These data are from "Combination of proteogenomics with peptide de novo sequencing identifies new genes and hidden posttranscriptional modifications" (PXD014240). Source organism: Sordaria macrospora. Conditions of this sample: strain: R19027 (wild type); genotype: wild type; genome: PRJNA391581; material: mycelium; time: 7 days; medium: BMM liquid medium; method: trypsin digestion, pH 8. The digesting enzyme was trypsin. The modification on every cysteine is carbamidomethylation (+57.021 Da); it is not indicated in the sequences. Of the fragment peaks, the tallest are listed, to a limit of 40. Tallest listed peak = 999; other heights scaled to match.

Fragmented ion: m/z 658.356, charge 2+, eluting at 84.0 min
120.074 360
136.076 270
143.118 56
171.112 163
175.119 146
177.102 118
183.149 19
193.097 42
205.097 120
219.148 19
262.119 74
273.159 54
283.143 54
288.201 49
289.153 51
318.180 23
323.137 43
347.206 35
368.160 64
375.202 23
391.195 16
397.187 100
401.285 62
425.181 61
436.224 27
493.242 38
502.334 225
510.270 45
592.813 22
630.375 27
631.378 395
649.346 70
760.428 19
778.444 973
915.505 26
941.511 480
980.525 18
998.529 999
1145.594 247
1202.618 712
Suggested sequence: IGFGYFETLIR 99%
Modifications: none
Calculated monoisotopic mass: 1314.6972 Da
Cleavages seen: 10 of 10
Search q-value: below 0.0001
Source protein: ubiquitinyl hydrolase 1 (SMACR_01285, A0A8S8ZWC0)
Protein positions: 321-331
Protein's organism: Sordaria macrospora
Neutral mass: 1314.697 Da
Cleavage: one end was not made by the enzyme
Annotation: {"998.53": "y8", "778.44": "y6", "1202.62": "y10", "941.51": "y7", "631.38": "y5", "136.08": "immonium Y", "1145.59": "y9", "502.33": "y4", "171.11": "b2", "175.12": "y1", "205.10": "int. GF", "177.10": "int. GF-CO", "262.12": "int. GFG", "649.35": "precursor-H2O^2", "368.16": "int. FGY", "401.29": "y3", "425.18": "int. GFGY", "143.12": "a2", "288.20": "y2", "347.21": "a4", "318.18": "b3", "375.20": "b4", "592.81": "y10-H2O^2", "760.43": "y6-H2O", "980.53": "y8-H2O"}